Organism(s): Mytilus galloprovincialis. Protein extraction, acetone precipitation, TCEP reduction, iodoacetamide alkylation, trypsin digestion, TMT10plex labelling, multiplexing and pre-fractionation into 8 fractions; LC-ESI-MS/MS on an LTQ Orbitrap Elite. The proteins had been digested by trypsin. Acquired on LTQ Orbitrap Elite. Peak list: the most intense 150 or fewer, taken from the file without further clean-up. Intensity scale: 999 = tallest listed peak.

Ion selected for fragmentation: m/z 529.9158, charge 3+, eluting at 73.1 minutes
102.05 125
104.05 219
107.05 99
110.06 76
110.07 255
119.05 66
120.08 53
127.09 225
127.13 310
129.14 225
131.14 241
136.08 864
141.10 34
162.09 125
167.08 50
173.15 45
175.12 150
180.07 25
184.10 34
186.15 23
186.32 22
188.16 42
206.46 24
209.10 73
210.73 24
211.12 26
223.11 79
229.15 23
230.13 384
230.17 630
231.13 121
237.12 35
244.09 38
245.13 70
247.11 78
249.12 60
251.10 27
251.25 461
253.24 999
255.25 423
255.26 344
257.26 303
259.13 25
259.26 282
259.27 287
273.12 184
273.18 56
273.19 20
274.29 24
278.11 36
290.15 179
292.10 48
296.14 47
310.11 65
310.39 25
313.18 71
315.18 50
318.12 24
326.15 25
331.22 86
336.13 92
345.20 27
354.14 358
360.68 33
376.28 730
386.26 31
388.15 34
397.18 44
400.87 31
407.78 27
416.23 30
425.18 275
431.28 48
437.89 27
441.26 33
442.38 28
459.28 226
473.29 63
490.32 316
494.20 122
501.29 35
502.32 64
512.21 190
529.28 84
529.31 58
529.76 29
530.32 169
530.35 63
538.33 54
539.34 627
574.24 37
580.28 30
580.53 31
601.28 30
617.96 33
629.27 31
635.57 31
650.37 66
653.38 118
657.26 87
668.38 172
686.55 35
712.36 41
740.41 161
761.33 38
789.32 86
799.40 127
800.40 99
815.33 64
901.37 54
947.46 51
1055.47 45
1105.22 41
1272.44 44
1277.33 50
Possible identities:
- DTHASYNMEYK[TMT6plex] (near certain)
Monoisotopic mass: 1586.7238 Da | Precursor mass error: +1.1 ppm | Backbone bonds with an ion: 7 of 10 | From protein: Vitellogenin domain-containing protein (MGAL_10B034052, A0A8B6EE10) | Stretches of unproven order: D1-H3, Y6-N7
Identified fragments: imm. Y at 136.08; y1 at 376.28; cleaved tag at 230.17; y2 at 539.34; b3 at 354.14; tag reporter at 127.13; b4 at 425.18; imm. H at 110.07; tag reporter at 131.14; tag reporter at 129.14; imm. M at 104.05; b5 at 512.21; y3 at 668.38; imm. E at 102.05; b5-H2O at 494.20; b3-H2O at 336.13; b6-H2O at 657.26; b7 at 789.32; y3-H2O at 650.37; int. HAS at 296.14; a4 at 397.18; a3 at 326.15